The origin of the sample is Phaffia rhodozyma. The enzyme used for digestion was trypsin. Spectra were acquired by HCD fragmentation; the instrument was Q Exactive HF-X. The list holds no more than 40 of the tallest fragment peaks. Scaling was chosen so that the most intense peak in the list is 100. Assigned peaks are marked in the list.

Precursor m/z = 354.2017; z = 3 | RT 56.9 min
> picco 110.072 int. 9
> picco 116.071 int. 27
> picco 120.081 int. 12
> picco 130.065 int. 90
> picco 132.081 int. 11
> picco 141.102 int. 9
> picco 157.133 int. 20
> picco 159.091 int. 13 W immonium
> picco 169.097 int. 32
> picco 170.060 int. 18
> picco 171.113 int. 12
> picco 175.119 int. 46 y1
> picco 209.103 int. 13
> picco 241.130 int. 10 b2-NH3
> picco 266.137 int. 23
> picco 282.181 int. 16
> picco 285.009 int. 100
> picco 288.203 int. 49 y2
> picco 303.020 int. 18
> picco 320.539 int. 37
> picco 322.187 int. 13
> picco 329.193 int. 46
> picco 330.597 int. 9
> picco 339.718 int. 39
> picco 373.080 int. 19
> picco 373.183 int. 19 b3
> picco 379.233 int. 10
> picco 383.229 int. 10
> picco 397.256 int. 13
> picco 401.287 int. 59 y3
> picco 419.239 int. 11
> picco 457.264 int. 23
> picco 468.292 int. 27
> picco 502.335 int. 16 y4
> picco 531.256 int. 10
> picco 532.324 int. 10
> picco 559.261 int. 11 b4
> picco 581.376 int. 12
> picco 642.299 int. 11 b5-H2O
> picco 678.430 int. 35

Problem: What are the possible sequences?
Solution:
#1 TRDWTLLR	secure, 99%
Further peaks fit a co-eluting peptide: TPALPLAHIK, charge 3, m/z 354.22; its peaks: b4 = 383.23, y3 = 397.26, y4 = 468.29, y5 = 581.38, y6 = 678.43